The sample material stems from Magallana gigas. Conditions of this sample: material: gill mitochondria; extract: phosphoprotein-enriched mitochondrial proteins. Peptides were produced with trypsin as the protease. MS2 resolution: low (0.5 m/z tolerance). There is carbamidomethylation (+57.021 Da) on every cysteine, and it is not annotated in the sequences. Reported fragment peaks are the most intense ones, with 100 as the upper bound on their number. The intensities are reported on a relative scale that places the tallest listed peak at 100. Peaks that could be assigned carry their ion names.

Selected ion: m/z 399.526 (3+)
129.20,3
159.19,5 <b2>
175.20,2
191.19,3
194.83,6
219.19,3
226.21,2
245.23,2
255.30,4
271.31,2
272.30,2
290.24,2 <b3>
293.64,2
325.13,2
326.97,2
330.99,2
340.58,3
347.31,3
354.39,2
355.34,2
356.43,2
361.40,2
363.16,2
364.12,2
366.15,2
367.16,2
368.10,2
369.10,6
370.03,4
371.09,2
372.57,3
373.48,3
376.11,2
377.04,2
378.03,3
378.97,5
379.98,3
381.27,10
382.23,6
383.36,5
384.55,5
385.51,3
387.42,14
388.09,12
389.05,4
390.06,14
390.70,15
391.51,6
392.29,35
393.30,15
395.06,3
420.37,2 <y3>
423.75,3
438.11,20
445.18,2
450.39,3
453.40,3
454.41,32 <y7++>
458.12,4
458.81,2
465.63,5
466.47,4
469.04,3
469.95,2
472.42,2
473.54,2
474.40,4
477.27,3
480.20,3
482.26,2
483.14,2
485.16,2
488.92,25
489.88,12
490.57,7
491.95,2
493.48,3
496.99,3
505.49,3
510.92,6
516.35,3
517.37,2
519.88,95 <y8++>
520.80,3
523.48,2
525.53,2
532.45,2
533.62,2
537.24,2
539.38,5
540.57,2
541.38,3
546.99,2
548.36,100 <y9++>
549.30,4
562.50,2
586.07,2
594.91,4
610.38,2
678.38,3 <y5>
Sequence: TGMTKEECLK - confident
Chemical formula: C48H85N13O18S2; Calculated mass: 1195.5577 Da; Matched intensity: 37%; Backbone bonds with an ion: 5 of 9; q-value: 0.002; Precursor neutral mass: 1195.556 Da